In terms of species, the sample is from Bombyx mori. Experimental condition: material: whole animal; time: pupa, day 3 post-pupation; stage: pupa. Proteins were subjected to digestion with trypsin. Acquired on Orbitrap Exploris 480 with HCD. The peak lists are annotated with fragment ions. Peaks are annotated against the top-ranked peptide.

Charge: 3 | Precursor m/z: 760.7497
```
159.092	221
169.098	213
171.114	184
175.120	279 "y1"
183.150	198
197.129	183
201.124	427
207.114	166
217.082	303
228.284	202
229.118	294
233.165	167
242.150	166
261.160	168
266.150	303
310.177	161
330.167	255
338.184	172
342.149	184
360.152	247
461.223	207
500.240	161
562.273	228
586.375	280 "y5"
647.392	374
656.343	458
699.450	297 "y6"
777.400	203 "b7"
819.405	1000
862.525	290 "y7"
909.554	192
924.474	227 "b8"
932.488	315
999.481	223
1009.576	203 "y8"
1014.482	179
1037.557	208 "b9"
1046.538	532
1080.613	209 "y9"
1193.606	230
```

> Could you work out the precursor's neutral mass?
Taking the proton mass 1.00728 off the m/z and then multiplying by 3 gives 2279.227 Da.

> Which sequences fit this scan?
- VHLNQGQFLYAFYIAVIQR | 99%